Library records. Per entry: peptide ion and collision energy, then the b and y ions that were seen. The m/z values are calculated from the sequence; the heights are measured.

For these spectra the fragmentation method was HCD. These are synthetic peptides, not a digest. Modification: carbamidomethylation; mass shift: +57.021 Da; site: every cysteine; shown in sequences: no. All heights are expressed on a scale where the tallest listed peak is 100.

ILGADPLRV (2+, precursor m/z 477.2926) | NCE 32
727.410|100 <y7>
484.324|83 <y4>
840.494|24 <y8>
227.175|15 <b2>
599.351|8 <y5>
284.197|6 <b3>
670.388|6 <y6>
420.751|2 <y8++>
242.666|1 <y4++>

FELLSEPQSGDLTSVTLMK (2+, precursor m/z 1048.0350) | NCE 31
277.118|100 <b2>
1376.709|85 <y13>
390.202|76 <b3>
688.858|21 <y13++>
1592.784|17 <y15>
1151.598|16 <y11>
492.285|15 <y4>
678.385|12 <y6>
1064.566|12 <y10>
779.433|10 <y7>
278.153|9 <y2>
892.517|9 <y8>
503.286|8 <b4>
147.113|6 <y1>
1505.752|6 <y14>
590.318|4 <b5>
591.353|4 <y5>
1279.656|4 <y12>
719.361|3 <b6>
1007.544|3 <y9>
1705.868|3 <y16>

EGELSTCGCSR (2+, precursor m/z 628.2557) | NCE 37
827.313|100 <y7>
740.281|49 <y6>
639.234|34 <y5>
940.398|30 <y8>
479.203|27 <y4>
316.114|23 <b3>
187.071|14 <b2>
175.119|7 <y1>
262.151|5 <y2>
422.182|4 <y3>
1126.462|4 <y10>
1069.440|3 <y9>
370.644|2 <y6++>

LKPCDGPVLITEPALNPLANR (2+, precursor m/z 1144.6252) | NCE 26
1024.036|100 <y19++>
965.553|27 <y9>
614.297|24 <b5>
1195.643|23 <y11>
1674.954|18 <y16>
1308.727|14 <y12>
570.336|10 <y5>
1094.595|10 <y10>
1421.811|9 <y13>
1093.607|8 <b10>
1323.698|8 <b12>
684.379|5 <y6>
980.523|5 <b9>
175.119|4 <y1>
867.439|4 <b8>
1088.083|4 <y20++>
1617.932|4 <y15>
360.199|3 <y3>
1789.981|3 <y17>
242.186|1 <b2>
289.162|1 <y2>
671.318|1 <b6>
1194.655|1 <b11>
1718.915|1 <b16>

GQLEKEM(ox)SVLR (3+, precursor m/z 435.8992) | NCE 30
560.805|100 <y9++>
439.742|94 <y7++>
186.087|89 <b2>
504.263|62 <y8++>
750.381|53 <y6>
474.303|48 <y4>
288.203|35 <y2>
621.339|30 <y5>
878.476|29 <y7>
175.119|27 <y1>
387.271|18 <y3>
1007.519|6 <y8>
299.171|5 <b3>
311.173|1 <y5++>
685.352|1 <b6>